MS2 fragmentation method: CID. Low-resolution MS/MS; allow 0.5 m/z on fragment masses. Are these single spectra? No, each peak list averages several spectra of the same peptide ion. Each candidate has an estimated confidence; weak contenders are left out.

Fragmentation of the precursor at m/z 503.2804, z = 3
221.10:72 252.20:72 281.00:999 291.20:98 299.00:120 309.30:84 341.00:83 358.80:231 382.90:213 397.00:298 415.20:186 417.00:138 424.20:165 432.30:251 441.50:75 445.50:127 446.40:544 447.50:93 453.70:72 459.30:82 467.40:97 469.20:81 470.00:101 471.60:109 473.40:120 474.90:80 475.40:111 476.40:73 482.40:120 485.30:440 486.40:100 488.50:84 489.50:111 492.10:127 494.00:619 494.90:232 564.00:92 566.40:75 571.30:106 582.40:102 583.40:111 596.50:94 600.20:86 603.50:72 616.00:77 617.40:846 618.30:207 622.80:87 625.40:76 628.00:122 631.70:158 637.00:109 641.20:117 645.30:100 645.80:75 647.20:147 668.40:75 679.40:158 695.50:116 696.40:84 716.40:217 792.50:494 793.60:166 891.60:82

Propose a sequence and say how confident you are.
FAHLPLLVNPDGSK (99%)

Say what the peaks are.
{"y5 2+": 252.20, "y3": 291.20, "y7 2+": 358.80, "b7 2+": 397.00, "y8 2+": 415.20, "b8 2+": 446.40, "b4": 469.20, "y5-H2O": 485.30, "y5-H2O isotope": 486.40, "b5": 566.40, "y6": 617.40, "y6 isotope": 618.30, "y12 2+": 645.30, "b6": 679.40, "y7": 716.40, "b7": 792.50, "b7 isotope": 793.60, "b8": 891.60}

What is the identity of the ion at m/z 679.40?
m/z 679.40, ion b6, the first 6 residues (FAHLPL), charge 1+.

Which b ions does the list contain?
b4, b5, b6, b7 and b8.